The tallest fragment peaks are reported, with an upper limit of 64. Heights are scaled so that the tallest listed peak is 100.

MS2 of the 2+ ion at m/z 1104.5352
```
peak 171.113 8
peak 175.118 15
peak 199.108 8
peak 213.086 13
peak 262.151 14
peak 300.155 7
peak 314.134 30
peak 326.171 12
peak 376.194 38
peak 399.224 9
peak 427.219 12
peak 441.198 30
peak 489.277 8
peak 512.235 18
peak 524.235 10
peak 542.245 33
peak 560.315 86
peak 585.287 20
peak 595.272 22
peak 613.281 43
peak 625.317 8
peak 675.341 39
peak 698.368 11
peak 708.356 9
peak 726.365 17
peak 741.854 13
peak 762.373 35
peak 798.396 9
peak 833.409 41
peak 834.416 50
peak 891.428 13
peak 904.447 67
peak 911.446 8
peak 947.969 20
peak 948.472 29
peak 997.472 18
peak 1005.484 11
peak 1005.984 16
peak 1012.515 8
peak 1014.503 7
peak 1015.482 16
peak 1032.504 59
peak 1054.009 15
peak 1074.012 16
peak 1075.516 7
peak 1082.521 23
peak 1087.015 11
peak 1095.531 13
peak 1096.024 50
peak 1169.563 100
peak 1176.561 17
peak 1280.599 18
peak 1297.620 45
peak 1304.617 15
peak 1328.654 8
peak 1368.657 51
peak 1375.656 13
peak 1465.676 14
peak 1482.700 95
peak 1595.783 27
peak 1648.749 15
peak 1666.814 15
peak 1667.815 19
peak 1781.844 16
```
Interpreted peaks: y_1 +R (175.118), y_2 +S (262.151), y_3 +N (376.194), y_4 +L (489.277), y_5 +A (560.315), y_6 +D (675.341), y_7 +S (762.373), y_8 +A (833.409), y_9 +A (904.447), y_10 +Q (1032.504), y_11 +H (1169.563), y_11++ (585.287), y_12 +Q (1297.620), y_13 +A (1368.657), y_14 +N (1482.700), y_14++ (741.854), y_15 +I (1595.783), y_15++ (798.396), y_16 +A (1666.814), y_17 +D (1781.844), y_17++ (891.428), y_18++ +L (947.969), y_19++ +D (1005.484), y_20++ +P (1054.009), b_2 +TP (199.108), b_3 +D (314.134), b_4 +L (427.219), b_5 +D (542.245), b_6 +A (613.281), b_7 +I (726.365), b_9 +NA (911.446), b_11 +QH (1176.561), b_12 +Q (1304.617), b_13 +A (1375.656), b_16 +ASD (1648.749), y_10-H2O (1014.503), y_10-NH3 (1015.482), y_12-NH3 (1280.599), y_14-NH3 (1465.676), b_5-H2O (524.235), b_6-H2O (595.272), b_7-H2O (708.356), a_2 (171.113), a_4 (399.224), a_7 (698.368), parent-H2O++ (1095.531), parent-NH3++ (1096.024), int(PD) (213.086), int(LDA) (300.155), int(PDL) (326.171), int(PDLD) (441.198), int(PDLDA) (512.235), int(PDLDAI) (625.317), y_18++ isotope (948.472), y_19++ isotope (1005.984), y_16 isotope (1667.815)
Ranking: {"TPDLDAINAQHQAASDALNSR": 0.75}
Observed mass: 2207.056 Da

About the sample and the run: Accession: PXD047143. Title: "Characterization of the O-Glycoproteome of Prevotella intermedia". The sample was obtained from Prevotella intermedia ATCC 25611 = DSM 20706. Proteins were digested with trypsin. Instrument for these spectra: Orbitrap Fusion Lumos.